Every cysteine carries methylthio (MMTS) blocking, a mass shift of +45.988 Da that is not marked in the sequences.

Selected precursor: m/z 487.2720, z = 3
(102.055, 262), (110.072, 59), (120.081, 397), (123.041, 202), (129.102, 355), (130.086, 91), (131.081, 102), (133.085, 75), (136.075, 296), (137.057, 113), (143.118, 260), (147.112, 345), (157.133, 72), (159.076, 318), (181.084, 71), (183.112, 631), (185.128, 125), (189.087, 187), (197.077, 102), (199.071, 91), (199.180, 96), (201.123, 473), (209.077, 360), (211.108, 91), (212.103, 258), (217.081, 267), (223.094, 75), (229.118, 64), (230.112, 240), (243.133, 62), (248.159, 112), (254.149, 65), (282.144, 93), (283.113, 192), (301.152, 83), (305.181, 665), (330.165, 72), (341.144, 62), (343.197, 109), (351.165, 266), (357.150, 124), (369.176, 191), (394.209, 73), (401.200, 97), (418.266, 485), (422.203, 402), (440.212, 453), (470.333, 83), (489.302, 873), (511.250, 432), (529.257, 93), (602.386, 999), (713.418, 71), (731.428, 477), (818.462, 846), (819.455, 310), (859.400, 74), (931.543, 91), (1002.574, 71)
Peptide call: EVASAALSELALGTK
Match confidence: 99%
Lower-ranked matches: none
Modifications: none | Elemental formula: C63H110N16O23 | Calculated monoisotopic mass: 1458.7930 Da | Precursor mass error: +0.8 ppm | Explained intensity: 69% | Bond coverage: 11 of 14 | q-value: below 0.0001 | From protein: Importin subunit beta-4 (KAP123, P40069) | Location: 667-681 | Precursor neutral mass: 1458.794 Da | Stretches of unproven order: E1-V2, A3-A5
Annotated peaks: 102.055: a1; 129.102: y1-18; 130.086: y1-17; 131.081: internal AS-28; 147.112: y1; 157.133: internal AL-28; 159.076: internal AS; 185.128: internal AL; 189.087: internal SE-28; 199.071: internal SE-18; 201.123: a2; 211.108: b2-18; 212.103: internal ASA-18; 217.081: internal SE; 229.118: b2; 230.112: internal ASA; 243.133: internal EL; 248.159: y2; 282.144: b3-18; 301.152: internal ASAA; 305.181: y3; 330.165: internal LSE; 343.197: internal SAAL; 369.176: b4-18; 401.200: internal ALSE; 418.266: y4; 440.212: b5-18; 489.302: y5; 511.250: b6-18; 529.257: b6; 602.386: y6; 713.418: y7-18; 731.428: y7; 818.462: y8; 931.543: y9; 1002.574: y10

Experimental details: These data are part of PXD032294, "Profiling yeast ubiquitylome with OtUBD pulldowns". Sample organism: Saccharomyces cerevisiae. Experimental condition: material: whole cell lysate, affinity pulldown eluate; medium: YPD; time: mid-exponential phase. The proteins were cleaved with trypsin. Instrument used: Q Exactive.